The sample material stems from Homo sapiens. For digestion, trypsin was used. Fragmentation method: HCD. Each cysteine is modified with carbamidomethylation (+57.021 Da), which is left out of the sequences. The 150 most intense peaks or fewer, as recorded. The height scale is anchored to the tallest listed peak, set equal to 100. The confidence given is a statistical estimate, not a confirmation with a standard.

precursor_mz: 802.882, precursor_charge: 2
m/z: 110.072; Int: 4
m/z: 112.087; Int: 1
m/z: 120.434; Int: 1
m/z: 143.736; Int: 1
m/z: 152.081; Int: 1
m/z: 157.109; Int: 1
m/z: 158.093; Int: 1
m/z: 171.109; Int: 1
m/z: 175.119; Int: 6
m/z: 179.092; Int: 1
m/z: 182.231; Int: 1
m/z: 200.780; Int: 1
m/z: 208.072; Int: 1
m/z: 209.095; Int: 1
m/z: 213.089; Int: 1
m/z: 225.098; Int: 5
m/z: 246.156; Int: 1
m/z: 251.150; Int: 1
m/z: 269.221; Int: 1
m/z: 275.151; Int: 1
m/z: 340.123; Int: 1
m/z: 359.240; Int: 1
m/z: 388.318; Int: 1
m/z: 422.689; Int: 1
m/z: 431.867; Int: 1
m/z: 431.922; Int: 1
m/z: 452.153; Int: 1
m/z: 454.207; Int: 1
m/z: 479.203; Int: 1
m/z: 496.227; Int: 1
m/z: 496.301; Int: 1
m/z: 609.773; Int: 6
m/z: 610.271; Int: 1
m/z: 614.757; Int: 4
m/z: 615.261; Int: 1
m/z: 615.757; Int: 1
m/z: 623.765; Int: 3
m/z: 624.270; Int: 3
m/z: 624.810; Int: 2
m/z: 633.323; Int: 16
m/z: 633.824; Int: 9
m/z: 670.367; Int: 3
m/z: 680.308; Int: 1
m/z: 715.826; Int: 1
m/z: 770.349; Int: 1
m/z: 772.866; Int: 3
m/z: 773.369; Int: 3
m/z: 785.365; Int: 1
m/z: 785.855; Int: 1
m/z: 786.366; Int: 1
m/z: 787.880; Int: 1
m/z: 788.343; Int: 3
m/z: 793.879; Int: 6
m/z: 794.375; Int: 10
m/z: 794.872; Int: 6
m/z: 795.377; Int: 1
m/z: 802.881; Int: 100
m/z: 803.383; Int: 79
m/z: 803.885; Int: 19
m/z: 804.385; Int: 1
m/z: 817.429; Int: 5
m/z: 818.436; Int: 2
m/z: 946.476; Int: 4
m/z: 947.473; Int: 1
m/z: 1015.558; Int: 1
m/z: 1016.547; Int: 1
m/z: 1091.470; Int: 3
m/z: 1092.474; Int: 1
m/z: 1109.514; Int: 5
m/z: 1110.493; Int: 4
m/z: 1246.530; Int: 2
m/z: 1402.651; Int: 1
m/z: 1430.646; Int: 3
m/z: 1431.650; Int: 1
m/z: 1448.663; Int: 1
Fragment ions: H immonium (110.072), R-NH3 immonium (112.087), y1-H2O (157.109), y1-NH3 (158.093), y1 (175.119), b2 (225.098), y2 (246.156), int(HI) (251.150), b3 (340.123), y3 (359.240), b4-NH3 (479.203), b4 (496.227), y4 (496.301), b10-H2O++ (614.757), b10-H2O++ isotope (615.261), b10++ (623.765), b10++ isotope (624.270), y10-NH3++ (624.810), y10++ (633.323), y10++ isotope (633.824), y6 (670.367), b11++ (680.308), b12++ (715.826), parent-H2O++ (793.879), parent-NH3++ (794.375), parent-NH3++ isotope (794.872), parent-NH3++ 2nd isotope (795.377), parent++ (802.881), parent++ isotope (803.383), parent++ 2nd isotope (803.885), parent++ 3rd isotope (804.385), y7 (817.429), y7 isotope (818.436), y8 (946.476), y8 isotope (947.473), b10 (1246.530), a12 (1402.651), b12 (1430.646), b12 isotope (1431.650)
Peptide matches: {"SHDRYEFSSHIAR": 0.99}
Modified residues: none; Elemental formula: C69H101N23O22; Calculated monoisotopic mass: 1603.7492 Da; Share of listed intensity explained: 87%; Bonds covered: 10 of 12; Taxon: Homo sapiens; Neutral mass: 1603.749 Da